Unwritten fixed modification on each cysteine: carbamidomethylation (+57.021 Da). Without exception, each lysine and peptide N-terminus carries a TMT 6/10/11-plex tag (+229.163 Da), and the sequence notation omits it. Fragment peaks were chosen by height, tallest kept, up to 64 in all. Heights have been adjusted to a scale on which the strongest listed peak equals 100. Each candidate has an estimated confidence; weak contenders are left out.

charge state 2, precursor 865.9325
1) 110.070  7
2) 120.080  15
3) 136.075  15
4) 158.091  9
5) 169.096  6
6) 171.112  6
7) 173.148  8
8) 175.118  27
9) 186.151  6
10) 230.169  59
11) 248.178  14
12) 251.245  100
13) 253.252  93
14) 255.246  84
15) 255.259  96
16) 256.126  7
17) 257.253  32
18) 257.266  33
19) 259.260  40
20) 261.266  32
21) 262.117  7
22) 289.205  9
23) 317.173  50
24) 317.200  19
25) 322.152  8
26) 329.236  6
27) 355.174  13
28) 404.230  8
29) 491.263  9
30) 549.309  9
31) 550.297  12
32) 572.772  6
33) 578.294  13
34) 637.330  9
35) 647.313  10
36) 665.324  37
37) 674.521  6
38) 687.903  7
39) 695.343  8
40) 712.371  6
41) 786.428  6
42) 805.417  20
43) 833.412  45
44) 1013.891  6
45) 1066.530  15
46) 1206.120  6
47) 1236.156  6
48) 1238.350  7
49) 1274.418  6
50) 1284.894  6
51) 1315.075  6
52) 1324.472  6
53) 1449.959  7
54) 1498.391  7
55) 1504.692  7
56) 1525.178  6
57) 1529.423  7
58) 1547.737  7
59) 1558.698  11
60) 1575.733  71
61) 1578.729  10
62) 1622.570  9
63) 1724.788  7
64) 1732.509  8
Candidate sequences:
  SSSSSPAWYGFGLR: almost certain, 99%
Modifications: only the fixed ones | Calculated mass: 1729.8627 Da | Precursor error: -7.1 ppm | Backbone bonds with an ion: 9 of 13 | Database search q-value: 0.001 | Taxon: Mytilus galloprovincialis | Specificity: one end was not made by the enzyme | Order taken from the database: P6-A7, G10-L13
Peak identities: 120.080 imm(F); 136.075 imm(Y); 158.091 y1-NH3; 175.118 y1; 230.169 intact tag; 256.126 SPA internal; 262.117 GFG internal; 289.205 a1; 317.200 b1; 355.174 PAW internal; 404.230 b2; 491.263 b3; 549.309 y5; 550.297 a4; 578.294 b4; 637.330 a5; 647.313 b5-H2O; 665.324 b5; 695.343 y6-NH3; 712.371 y6; 805.417 a7; 833.412 b7; 1066.530 y9

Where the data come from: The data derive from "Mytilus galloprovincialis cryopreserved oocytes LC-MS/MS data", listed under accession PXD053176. Sample source (organism): Mytilus galloprovincialis. The sample: material: oocytes; multiplexed conditions: seawater control, DMSO 1.5 M, ethylene glycol 1.5 M, each cryoprotectant with flash freezing or monitored slow freezing; fraction: 7. Peptides were produced with trypsin as the protease. Spectra from LTQ Orbitrap Elite.